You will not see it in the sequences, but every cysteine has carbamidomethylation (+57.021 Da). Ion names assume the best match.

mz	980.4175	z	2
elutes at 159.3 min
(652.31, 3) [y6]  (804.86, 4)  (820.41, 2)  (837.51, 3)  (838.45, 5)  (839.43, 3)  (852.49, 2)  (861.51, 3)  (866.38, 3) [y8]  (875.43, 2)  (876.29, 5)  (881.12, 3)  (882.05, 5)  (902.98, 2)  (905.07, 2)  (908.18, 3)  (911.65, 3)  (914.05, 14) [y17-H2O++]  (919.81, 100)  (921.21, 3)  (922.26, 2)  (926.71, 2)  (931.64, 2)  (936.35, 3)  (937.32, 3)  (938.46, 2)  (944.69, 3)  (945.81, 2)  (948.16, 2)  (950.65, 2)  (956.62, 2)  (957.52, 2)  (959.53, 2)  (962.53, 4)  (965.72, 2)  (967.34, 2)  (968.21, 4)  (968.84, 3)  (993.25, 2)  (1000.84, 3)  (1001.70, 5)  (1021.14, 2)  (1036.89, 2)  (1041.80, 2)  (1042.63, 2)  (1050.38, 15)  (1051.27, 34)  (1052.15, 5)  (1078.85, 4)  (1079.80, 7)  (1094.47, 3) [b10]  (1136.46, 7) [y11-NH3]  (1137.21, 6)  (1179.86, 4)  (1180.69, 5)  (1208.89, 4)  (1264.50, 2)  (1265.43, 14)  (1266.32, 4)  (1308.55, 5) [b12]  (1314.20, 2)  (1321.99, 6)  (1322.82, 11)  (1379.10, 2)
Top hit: DAMDFINDATDVNDALGY
Match confidence: 60%

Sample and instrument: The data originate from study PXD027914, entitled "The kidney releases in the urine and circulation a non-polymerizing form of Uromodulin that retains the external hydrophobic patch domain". The sample under study is from Homo sapiens. Digestion of the proteins employed chymotrypsin. The fragmentation method was CID. Fragment m/z values are accurate only to about 0.5.